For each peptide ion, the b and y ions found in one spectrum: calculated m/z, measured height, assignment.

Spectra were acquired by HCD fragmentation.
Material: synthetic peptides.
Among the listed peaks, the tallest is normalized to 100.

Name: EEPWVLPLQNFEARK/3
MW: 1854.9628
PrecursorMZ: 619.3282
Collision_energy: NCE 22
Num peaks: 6
259.092 32 b2
551.804 58 y9 2+
608.346 90 y10 2+
657.880 53 y11 2+
750.920 26 y12 2+
799.446 100 y13 2+

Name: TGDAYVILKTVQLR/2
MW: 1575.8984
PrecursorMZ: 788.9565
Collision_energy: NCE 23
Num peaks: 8
508.204 50 b5
607.272 100 b6
616.378 100 y5
652.408 100 y11 2+
720.356 50 b7
744.473 100 y6
857.557 100 y7
970.641 100 y8

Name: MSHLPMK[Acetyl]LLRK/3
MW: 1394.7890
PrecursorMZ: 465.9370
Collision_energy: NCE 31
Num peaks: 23
147.113 20 y1
208.653 2 y3 2+
219.080 8 b2
265.195 8 y4 2+
283.641 2 b5 2+
303.214 13 y2
350.247 13 y5 2+
356.139 38 b3
415.768 7 y6 2+
416.298 37 y3
464.294 100 y7 2+
469.223 38 b4
520.836 47 y8 2+
529.382 80 y4
566.276 9 b5
589.366 13 y9 2+
632.882 28 y10 2+
697.316 4 b6
699.488 46 y5
830.528 18 y6
867.422 4 b7
927.581 89 y7
1040.665 14 y8